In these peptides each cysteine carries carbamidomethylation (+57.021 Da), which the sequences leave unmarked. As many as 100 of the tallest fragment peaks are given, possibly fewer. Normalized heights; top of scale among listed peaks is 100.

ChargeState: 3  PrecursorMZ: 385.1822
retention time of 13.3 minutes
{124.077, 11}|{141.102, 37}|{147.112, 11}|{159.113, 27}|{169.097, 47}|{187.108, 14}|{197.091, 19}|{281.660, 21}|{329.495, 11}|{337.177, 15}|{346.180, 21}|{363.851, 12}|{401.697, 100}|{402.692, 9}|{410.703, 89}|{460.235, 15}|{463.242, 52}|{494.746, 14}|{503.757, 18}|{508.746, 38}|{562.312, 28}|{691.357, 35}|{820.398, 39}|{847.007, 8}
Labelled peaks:
  147.112 y1
  463.242 y3
  562.312 y4
  281.660 y4 2+
  691.357 y5
  346.180 y5 2+
  820.398 y6
  410.703 y6 2+
  460.235 y7 2+
  503.757 y8 2+
  337.177 y5-H2O 2+
  401.697 y6-H2O 2+
  494.746 y8-H2O 2+
  363.851 precursor-CH4SO 3+
  159.113 SV-CO internal
  169.097 SV-H2O internal
  187.108 SV internal
Matches: {"M(ox)SVEEVCRK": "confident"}
PTMs: oxidation on M1
Formula: C45H80N14O17S2
Precursor mass error: -1.7 ppm
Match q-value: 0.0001

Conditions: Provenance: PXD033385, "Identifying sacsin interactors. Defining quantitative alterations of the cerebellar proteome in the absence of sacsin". The study's record names Homo sapiens and Mus musculus. Sample details: strain: C57BL/6; material: cerebellum; genotype: wild type; extract: whole tissue lysate (8 M urea); method: Orbitrap Exploris 480. Protease: trypsin. Tandem mass spectra were obtained by HCD.